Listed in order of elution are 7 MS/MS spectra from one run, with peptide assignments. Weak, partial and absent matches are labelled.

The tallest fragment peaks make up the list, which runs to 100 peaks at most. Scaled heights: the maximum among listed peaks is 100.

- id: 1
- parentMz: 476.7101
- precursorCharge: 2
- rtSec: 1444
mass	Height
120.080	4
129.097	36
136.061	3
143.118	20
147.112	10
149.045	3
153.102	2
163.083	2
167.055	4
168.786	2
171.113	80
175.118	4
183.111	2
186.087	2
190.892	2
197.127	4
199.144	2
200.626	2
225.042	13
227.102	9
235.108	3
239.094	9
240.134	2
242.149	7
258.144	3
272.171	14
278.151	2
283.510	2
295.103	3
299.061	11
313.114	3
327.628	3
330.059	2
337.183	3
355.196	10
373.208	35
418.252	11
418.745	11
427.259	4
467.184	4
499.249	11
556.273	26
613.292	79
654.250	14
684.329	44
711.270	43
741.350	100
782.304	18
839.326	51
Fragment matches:
* 741.350 = y9-H3PO4
* 171.113 = b2
* 613.292 = y7-H3PO4
* 839.326 = y9
* 684.329 = y8-H3PO4
* 711.270 = y7
* 373.208 = y3
* 556.273 = y6-H3PO4
* 143.118 = a2
* 782.304 = y8
* 654.250 = y6
* 499.249 = y5-H3PO4
* 147.112 = y1
* 355.196 = y3-H2O
* 227.102 = int PE
* 242.149 = b3
* 327.628 = y6²⁺
* 258.144 = y2-H2O
* 153.102 = b2-H2O
* 186.087 = int GAG
First choice: LGAGGGS[+79.9663]PEK, probability 99%
Modified residues: phosphorylation on S7
Precursor mass error: -0.7 ppm
Matched intensity: 77%
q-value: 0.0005

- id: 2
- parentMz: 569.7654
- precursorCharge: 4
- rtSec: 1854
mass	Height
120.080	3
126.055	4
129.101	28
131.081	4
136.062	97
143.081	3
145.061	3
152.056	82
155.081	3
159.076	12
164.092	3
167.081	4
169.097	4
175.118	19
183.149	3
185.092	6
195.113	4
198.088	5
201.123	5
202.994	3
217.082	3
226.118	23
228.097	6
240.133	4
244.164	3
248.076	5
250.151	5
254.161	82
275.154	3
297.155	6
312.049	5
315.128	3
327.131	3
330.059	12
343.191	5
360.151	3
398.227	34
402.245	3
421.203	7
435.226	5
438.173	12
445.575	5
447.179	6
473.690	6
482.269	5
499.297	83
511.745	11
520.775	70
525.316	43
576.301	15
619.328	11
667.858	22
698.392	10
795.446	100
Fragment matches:
* 795.446 = y7
* 499.297 = y4
* 254.161 = b2
* 398.227 = y7²⁺
* 226.118 = int QP
* 175.118 = y1
* 438.173 = b7-H2O²⁺
* 159.076 = int SA
* 698.392 = y6
* 447.179 = b7²⁺
* 297.155 = int PQA
* 473.690 = b8-H2O²⁺
* 250.151 = y4²⁺
* 482.269 = y4-NH3
* 169.097 = int AP
* 131.081 = int SA-CO
* 402.245 = y3
* 360.151 = int SSGQ
* 145.061 = int SG
First choice: RPS[+79.9663]QEQSASASSGQPQAPLNR, probability 40% or RPSQEQS[+79.9663]ASASSGQPQAPLNR, probability 30% or RPSQEQSAS[+79.9663]ASSGQPQAPLNR, probability 10%
Same sequence; the site is what is uncertain.

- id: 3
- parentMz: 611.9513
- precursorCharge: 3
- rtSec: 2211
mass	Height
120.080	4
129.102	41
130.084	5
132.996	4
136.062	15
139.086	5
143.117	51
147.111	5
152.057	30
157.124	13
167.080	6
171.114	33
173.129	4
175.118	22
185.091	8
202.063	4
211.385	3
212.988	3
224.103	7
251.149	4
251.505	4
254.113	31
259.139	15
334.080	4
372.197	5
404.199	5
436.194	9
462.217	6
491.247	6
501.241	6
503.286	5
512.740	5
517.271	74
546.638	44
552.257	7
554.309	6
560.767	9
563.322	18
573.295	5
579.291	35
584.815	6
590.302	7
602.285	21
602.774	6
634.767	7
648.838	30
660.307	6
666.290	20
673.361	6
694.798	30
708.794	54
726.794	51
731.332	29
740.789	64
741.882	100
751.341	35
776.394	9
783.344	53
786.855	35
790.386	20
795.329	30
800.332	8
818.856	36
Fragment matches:
* 741.882 = y13²⁺
* 517.271 = y5
* 751.341 = b13²⁺
* 579.291 = parent-H3PO4³⁺
* 254.113 = b3-H3PO4
* 648.838 = y12²⁺
* 175.118 = y1
* 259.139 = y5²⁺
* 776.394 = y14-H3PO4²⁺
* 560.767 = b10-H3PO4²⁺
* 185.091 = b2
* 673.361 = y7
* 584.815 = y11²⁺
* 167.080 = b2-H2O
* 334.080 = b3-H2O
First choice: SPS[+79.9663]WQRPNQGVPSTGR, probability 55% or S[+79.9663]PSWQRPNQGVPSTGR, probability 45%
Same sequence; the site is what is uncertain.

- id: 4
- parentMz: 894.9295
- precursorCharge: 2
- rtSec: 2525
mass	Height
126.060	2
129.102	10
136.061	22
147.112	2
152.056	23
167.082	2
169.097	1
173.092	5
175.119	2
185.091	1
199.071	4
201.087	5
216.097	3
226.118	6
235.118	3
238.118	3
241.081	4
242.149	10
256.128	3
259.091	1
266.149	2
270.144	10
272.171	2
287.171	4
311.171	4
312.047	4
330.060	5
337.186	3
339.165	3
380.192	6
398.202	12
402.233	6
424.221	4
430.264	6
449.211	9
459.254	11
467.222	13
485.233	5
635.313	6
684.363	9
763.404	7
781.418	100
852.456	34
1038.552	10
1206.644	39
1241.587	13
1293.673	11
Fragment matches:
* 781.418 = y8
* 1206.644 = y13
* 852.456 = y9
* 398.202 = b4-H3PO4
* 459.254 = y5
* 1293.673 = y14
* 270.144 = b3-H3PO4
* 1038.552 = y11
* 129.102 = y1-H2O
* 242.149 = int LQ
* 684.363 = y7
* 763.404 = y8-H2O
* 226.118 = int PQ
* 380.192 = int PPQG
* 402.233 = y4
* 485.233 = b5-H3PO4
* 287.171 = y3-H2O
* 238.118 = int SPA-H2O
* 216.097 = int QS
* 256.128 = int SPA
* 167.082 = int SP-H2O
* 147.112 = y1
* 266.149 = int APP
* 185.091 = int SP
* 169.097 = int PA
First choice: S[+79.9663]SLQSPASVAPPQGPGTK, probability 50% or SS[+79.9663]LQSPASVAPPQGPGTK, probability 45%
Same sequence; the site is what is uncertain.

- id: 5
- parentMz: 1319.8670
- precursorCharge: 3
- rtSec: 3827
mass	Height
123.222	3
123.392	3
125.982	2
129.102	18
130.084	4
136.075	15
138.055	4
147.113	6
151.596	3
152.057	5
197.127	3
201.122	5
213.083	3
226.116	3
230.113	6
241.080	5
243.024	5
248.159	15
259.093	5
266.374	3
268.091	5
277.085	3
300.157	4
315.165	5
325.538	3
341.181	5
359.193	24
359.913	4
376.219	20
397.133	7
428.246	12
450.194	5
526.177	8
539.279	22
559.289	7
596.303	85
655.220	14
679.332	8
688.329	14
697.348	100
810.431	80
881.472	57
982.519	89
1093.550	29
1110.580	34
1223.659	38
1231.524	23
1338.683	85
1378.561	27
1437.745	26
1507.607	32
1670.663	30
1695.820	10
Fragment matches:
* 697.348 = y6
* 982.519 = y9
* 596.303 = y5
* 1338.683 = y12
* 810.431 = y7
* 881.472 = y8
* 1223.659 = y11
* 1110.580 = y10
* 1507.607 = b13
* 1670.663 = b14
* 1093.550 = y10-NH3
* 1378.561 = b12
* 1437.745 = y13
* 359.193 = y3-NH3
* 1231.524 = b11
* 539.279 = y4
* 376.219 = y3
* 129.102 = y1-H2O
* 136.075 = immonium Y
* 248.159 = y2
* 688.329 = b6
* 428.246 = b4
* 1695.820 = y15
* 679.332 = y6-H2O
* 559.289 = b5
* 230.113 = int QT
* 147.113 = y1
* 259.093 = int EE
* 241.080 = int EE-H2O
* 315.165 = b3
* 450.194 = b8-H2O²⁺
* 300.157 = int GEL
* 130.084 = y1-NH3
* 277.085 = int M[+15.9949]E
First choice: KGELMENDQDAM[+15.9949]EYS[+79.9663]S[+79.9663]EEEEVDLQTALTGYQTK, probability 85% or KGELMENDQDAM[+15.9949]EY[+79.9663]SS[+79.9663]EEEEVDLQTALTGYQTK, probability 5% or KGELMENDQDAM[+15.9949]EY[+79.9663]S[+79.9663]SEEEEVDLQTALTGYQTK, probability 5%
Same sequence; the site is what is uncertain.
Modified residues: oxidation on M12, phosphorylation on S15 and phosphorylation on S16
Precursor mass error: +0.2 ppm
Matched intensity: 91%
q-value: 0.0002

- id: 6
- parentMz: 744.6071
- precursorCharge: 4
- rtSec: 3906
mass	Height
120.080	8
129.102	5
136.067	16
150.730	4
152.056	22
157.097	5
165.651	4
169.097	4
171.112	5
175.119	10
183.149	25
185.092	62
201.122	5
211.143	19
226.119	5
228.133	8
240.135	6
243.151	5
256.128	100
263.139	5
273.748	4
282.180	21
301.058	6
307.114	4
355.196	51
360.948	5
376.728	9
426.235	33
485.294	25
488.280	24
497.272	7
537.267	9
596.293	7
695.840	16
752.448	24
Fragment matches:
* 256.128 = b3
* 185.092 = b2
* 355.196 = b4
* 426.235 = b5
* 183.149 = int PL-CO
* 485.294 = y4
* 488.280 = y10-H3PO4²⁺
* 752.448 = y7
* 282.180 = int APL
* 211.143 = int PL
* 175.119 = y1
* 376.728 = y7²⁺
* 537.267 = y10²⁺
* 228.133 = a3
* 497.272 = b6
* 240.135 = int AAP
* 157.097 = a2
* 243.151 = y4²⁺
* 171.112 = int AV
* 169.097 = int AP
First choice: [+42.0106]-AAAVAAPLAAGGEEAAATTS[+79.9663]VPGS[+79.9663]PGLPGRR, probability 55% or [+42.0106]-AAAVAAPLAAGGEEAAATT[+79.9663]SVPGS[+79.9663]PGLPGRR, probability 20% or [+42.0106]-AAAVAAPLAAGGEEAAAT[+79.9663]TSVPGS[+79.9663]PGLPGRR, probability 15%
Same sequence; the site is what is uncertain.

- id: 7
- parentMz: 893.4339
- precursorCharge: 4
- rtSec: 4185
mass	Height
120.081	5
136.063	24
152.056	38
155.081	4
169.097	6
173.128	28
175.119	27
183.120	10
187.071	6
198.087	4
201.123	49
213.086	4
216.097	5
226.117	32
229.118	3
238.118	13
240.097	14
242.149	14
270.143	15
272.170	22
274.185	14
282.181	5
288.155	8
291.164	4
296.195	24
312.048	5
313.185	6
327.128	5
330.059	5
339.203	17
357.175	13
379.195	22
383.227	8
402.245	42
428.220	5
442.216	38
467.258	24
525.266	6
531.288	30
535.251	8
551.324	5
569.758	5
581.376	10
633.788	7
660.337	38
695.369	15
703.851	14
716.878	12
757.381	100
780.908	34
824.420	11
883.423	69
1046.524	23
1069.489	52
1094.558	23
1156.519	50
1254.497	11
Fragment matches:
* 757.381 = y7
* 883.423 = y9-H3PO4
* 1069.489 = y11-H3PO4
* 1156.519 = y12-H3PO4
* 201.123 = b2
* 402.245 = y4
* 442.216 = y9-H3PO4²⁺
* 226.117 = int PQ
* 531.288 = y5
* 173.128 = a2
* 175.119 = y1
* 467.258 = int PQLQ
* 296.195 = b3-H2O
* 379.195 = y7²⁺
* 339.203 = int PQL
* 270.143 = int SLS-H2O
* 695.369 = int PQLQVE
* 274.185 = y2
* 242.149 = int LQ
* 357.175 = int LQD
* 1254.497 = y12
* 535.251 = y11-H3PO4²⁺
* 383.227 = b4-H2O
* 288.155 = int SLS
* 525.266 = int PALQD
* 313.185 = int ALQ
* 187.071 = int DA
* 169.097 = int PA
* 282.181 = int PAL
* 120.081 = immonium F
* 216.097 = int QS
* 198.087 = int QS-H2O
* 229.118 = int VE
First choice: LSLSPALQDALHTFPQLQVEQSGEGS[+79.9663]PEEGAVR, probability 90%
Modified residues: phosphorylation on S26
Precursor mass error: +0.7 ppm
Matched intensity: 69%

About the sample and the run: The material is from Homo sapiens. Recorded for this sample: material: cancer cell line. The protease used was trypsin. Source instrument: Q Exactive Plus.